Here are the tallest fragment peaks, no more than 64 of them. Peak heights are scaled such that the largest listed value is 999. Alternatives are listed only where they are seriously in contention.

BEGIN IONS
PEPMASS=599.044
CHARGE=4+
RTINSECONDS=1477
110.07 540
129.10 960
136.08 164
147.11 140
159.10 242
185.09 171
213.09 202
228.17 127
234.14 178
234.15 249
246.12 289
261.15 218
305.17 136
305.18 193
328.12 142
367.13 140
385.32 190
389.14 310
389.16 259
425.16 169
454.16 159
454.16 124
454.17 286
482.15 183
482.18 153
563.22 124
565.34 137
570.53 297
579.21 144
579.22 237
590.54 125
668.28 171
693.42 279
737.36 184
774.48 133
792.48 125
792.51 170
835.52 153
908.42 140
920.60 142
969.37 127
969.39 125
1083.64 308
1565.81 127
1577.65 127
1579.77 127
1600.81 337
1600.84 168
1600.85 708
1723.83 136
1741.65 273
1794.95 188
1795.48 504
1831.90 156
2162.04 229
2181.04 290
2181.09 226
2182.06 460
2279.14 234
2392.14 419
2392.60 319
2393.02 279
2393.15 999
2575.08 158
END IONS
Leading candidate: DPDGDGHVSWDEYKVKFLASK
Confidence in the match: high
Modifications: none; Matched intensity: 42%; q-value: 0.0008; From protein: 45 kDa calcium-binding protein (SDF4, Q9BRK5); Species: Homo sapiens; Measured neutral mass: 2392.147 Da; Order not shown by the fragments: D1-P2, G4-V8, S9-E12, F17-L18
Peak identities: 110.07 imm H | 129.10 y1-H2O+ | 147.11 y1+ | 185.09 a2+ | 213.09 b2+ | 234.14 y2+ | 305.18 y3+ | 328.12 b3+ | 367.13 b4-H2O+ | 389.14 int(SWD) | 482.15 b5-H2O+ | 565.34 y5+ | 579.22 int(PDGDGH) | 693.42 y6+ | 774.48 y7-H2O+ | 792.51 y7+ | 920.60 y8+ | 1083.64 y9+ | 1600.84 y13+ | 2181.04 y19+ | 2182.06 y19+ 13C | 2393.15 precursor+

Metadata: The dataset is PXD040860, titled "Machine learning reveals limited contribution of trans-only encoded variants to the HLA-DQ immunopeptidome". Species: Homo sapiens. The sample: run type: fraction series; strain: IHW09100; material: HLA-homozygous B lymphoblastoid cells; medium: RPMI with 15% fetal bovine serum and sodium pyruvate; extract: HLA-DQ-bound peptides (SPVL3 antibody affinity eluate); fraction: RP-HPLC fraction 21. No digest: the peptides were measured without adding a protease. The instrument in this experiment was TripleTOF 5600.